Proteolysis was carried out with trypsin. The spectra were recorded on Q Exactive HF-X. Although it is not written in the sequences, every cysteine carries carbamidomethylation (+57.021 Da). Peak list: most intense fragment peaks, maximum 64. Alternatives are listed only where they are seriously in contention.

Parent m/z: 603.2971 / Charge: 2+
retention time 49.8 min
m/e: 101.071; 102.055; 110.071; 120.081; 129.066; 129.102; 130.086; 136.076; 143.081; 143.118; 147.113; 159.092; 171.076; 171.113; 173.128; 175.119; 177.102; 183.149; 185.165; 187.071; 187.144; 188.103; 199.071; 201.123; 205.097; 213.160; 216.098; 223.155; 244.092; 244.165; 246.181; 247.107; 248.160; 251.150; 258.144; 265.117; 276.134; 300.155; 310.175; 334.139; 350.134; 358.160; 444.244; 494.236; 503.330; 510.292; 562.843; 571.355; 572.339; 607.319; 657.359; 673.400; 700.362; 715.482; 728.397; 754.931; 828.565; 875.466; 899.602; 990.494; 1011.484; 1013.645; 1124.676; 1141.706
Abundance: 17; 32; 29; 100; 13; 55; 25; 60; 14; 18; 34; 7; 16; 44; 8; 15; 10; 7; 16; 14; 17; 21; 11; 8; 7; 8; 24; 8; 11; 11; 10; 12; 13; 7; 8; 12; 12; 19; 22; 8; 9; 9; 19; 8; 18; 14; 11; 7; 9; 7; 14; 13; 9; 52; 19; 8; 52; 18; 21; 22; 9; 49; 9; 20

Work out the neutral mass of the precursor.
1204.580 Da, i.e. (m/z − 1.00728) × 2.

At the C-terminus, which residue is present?
Lysine, K.

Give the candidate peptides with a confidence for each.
{"NTDFAFSLYK": 0.99}

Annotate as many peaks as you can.
Imm-F 120.081, y_1-H2O 129.102, y_1-NH3 130.086, Imm-Y 136.076, y_1 147.113, a_2 188.103, b_2-NH3 199.071, b_2 216.098, y_2 310.175, int. DFA 334.139, y_4 510.292, y_5 657.359, y_6 728.397, y_7 875.466, y_8 990.494

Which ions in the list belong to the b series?
b2.

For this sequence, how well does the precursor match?
The computed m/z is 603.2955; the error is therefore +2.7 ppm.

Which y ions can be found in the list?
y1, y2, y4, y5, y6, y7 and y8.

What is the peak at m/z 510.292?
Peak at m/z 510.292, assigned y_4: the last 4 residues (SLYK), charge 1+.